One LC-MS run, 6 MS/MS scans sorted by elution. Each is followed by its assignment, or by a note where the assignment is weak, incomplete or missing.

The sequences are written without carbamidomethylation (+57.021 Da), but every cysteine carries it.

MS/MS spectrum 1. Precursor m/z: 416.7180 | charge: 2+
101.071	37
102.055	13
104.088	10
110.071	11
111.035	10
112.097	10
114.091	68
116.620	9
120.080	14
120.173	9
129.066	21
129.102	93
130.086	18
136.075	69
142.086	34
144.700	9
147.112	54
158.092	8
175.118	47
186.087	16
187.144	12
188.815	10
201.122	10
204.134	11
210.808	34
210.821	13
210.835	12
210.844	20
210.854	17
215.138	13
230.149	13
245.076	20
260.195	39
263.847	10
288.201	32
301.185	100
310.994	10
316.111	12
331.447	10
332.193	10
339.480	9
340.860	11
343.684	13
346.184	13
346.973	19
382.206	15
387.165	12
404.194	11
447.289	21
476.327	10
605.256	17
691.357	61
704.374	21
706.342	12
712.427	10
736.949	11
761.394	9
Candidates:
* AGQFQPGK (98%)
Assigned peaks: 301.185 is y_3, 129.102 is y_1-H2O, 147.112 is y_1, 101.071 is a_2, 704.374 is y_6, 129.066 is b_2, 130.086 is y_1-NH3, 120.080 is immonium F, 387.165 is b_4-NH3, 404.194 is b_4, 204.134 is y_2, 761.394 is y_7

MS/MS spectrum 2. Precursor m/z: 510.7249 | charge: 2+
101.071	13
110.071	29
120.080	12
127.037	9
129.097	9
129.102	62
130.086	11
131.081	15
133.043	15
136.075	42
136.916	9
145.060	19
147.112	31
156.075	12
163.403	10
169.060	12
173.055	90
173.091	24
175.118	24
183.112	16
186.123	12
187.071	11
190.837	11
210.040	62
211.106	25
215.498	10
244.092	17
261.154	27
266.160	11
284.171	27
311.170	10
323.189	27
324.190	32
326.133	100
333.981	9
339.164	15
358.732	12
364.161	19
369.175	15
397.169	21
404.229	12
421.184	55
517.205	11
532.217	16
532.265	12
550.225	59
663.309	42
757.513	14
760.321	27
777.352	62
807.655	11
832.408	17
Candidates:
* DGANLECGGK (99%)
Assigned peaks: 173.055 is b_2, 129.102 is y_1-H2O, 777.352 is y_7, 550.225 is y_5, 421.184 is y_4, 663.309 is y_6, 147.112 is y_1, 760.321 is y_7-NH3, 261.154 is y_3, 145.060 is a_2, 244.092 is b_3, 532.217 is y_5-H2O, 133.043 is immonium C(cam), 186.123 is y_2-H2O, 130.086 is y_1-NH3, 517.205 is internal NLEC

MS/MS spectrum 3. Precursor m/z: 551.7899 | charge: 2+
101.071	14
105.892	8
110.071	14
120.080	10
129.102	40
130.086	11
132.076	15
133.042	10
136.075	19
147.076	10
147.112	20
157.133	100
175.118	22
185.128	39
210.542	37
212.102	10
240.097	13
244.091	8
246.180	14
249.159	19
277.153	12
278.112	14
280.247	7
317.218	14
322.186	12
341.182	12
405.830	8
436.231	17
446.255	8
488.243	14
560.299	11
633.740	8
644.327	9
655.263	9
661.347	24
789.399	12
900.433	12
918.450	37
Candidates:
* ALEQTNEAVK (99%)
Assigned peaks: 157.133 is a_2, 129.102 is y_1-H2O, 185.128 is b_2, 918.450 is y_8, 661.347 is y_6, 147.112 is y_1, 101.071 is immonium Q, 317.218 is y_3, 246.180 is y_2, 789.399 is y_7, 900.433 is y_8-H2O, 130.086 is y_1-NH3, 560.299 is y_5, 644.327 is y_6-NH3, 244.091 is internal NE, 446.255 is y_4

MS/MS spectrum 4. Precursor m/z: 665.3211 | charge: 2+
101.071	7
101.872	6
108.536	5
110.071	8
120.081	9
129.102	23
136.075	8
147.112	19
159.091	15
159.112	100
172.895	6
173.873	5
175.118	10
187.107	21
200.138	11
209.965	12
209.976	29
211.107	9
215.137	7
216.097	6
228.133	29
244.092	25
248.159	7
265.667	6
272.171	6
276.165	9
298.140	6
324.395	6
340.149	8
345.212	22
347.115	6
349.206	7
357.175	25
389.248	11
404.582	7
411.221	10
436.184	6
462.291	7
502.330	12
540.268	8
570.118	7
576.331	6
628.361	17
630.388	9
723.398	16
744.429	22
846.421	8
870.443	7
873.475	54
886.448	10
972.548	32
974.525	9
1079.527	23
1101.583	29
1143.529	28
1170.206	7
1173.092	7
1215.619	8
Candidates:
* SVGDTM[Oxidation]FNLTTK (99%)
Assigned peaks: 159.112 is a_2, 1143.529 is y_10, 1079.527 is y_10-CH4SO, 129.102 is y_1-H2O, 187.107 is b_2, 147.112 is y_1, 723.398 is y_6, 120.081 is immonium F, 870.443 is y_7, 349.206 is y_3, 462.291 is y_4, 248.159 is y_2, 576.331 is y_5

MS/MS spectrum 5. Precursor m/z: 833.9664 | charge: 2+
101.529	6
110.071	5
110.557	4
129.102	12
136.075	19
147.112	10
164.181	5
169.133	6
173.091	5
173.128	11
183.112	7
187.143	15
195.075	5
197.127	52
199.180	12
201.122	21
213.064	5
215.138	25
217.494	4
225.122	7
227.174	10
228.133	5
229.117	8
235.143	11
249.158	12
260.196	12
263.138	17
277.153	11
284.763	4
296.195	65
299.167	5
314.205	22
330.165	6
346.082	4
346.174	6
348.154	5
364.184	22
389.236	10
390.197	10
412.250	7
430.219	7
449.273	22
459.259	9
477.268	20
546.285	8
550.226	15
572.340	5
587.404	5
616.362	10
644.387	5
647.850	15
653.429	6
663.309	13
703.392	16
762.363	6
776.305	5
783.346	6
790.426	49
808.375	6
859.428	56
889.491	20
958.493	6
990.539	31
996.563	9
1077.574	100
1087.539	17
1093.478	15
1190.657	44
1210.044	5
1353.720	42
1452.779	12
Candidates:
* ITVYISTVSSNLELK (99%)
Assigned peaks: 1077.574 is y_10, 296.195 is b_3-H2O, 197.127 is b_2-H2O, 790.426 is y_7, 1190.657 is y_11, 1353.720 is y_12, 990.539 is y_9, 215.138 is b_2, 314.205 is b_3, 364.184 is internal TVY, 449.273 is a_4, 201.122 is internal TV, 889.491 is y_8, 477.268 is b_4, 136.075 is immonium Y, 263.138 is internal VY, 703.392 is y_6, 187.143 is a_2, 260.196 is y_2, 129.102 is y_1-H2O, 249.158 is internal YI-CO, 1452.779 is y_13, 277.153 is internal YI, 173.128 is internal TV-CO, 235.143 is internal VY-CO, 147.112 is y_1, 616.362 is y_5, 389.236 is y_3, 459.259 is b_4-H2O, 183.112 is internal TV-H2O, 346.174 is internal TVY-H2O, 228.133 is internal NL, 572.340 is b_5-H2O
Probably mixed in: LLNAIKDVESQTVEVPVICGGEK (3+, m/z 833.45): 227.174 is b_2, 390.197 is y_4, 412.250 is b_4, 550.226 is y_5, 653.429 is b_6, 663.309 is y_6, 859.428 is y_8, 958.493 is y_9, 996.563 is b_9, 1087.539 is y_10

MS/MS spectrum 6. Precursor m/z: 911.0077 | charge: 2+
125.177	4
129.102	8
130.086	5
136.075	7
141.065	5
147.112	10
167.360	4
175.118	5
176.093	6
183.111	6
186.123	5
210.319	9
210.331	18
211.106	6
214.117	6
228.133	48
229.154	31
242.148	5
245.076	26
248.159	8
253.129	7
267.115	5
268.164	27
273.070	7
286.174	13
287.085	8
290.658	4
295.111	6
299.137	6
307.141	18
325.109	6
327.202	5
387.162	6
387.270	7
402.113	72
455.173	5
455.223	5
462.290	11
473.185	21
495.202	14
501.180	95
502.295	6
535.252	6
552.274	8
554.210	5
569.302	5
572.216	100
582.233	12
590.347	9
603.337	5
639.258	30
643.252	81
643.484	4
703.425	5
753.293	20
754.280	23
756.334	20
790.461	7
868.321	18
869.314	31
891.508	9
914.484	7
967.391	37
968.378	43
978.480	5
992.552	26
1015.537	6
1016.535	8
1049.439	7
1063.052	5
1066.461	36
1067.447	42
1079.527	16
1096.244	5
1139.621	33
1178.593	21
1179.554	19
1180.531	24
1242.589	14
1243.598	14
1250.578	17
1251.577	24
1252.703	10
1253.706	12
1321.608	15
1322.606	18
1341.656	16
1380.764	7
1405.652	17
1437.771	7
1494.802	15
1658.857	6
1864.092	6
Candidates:
* LNVGGQIFTTSLQTLTK (50%)
* LNVGGQLFTTSLQTLTK (50%)
Leucine and isoleucine cannot be told apart here.
Assigned peaks for the first candidate: 228.133 is b_2, 1139.621 is y_10, 992.552 is y_9, 1494.802 is y_14, 1253.706 is y_11 13C, 462.290 is y_4, 147.112 is y_1, 1252.703 is y_11, 590.347 is y_5, 891.508 is y_8, 129.102 is y_1-H2O, 552.274 is b_6-NH3, 248.159 is y_2, 790.461 is y_7, 1380.764 is y_12, 1437.771 is y_13, 211.106 is b_2-NH3, 569.302 is b_6, 130.086 is y_1-NH3, 703.425 is y_6, 327.202 is b_3

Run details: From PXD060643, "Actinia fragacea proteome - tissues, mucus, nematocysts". The sample was taken from Actinia fragacea. Proteome survey of the sea anemone Actinia fragacea, comparing the venomous nematocyst extract with four tissues (acrorhagi, tentacles, mesenteric filaments, column) and mucus secretion. Nematocysts were isolated from pooled tentacles of specimen batches, and tissues and mucus were dissected from three specimens, to catalogue toxins, antimicrobial peptides and other bioactive proteins. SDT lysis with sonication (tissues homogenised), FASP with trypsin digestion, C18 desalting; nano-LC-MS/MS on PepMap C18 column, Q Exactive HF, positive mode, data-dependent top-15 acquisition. Experimental condition: extract: SDT buffer protein extract, trypsin digest. Digest: trypsin. Mass spectrometer: Q Exactive HF.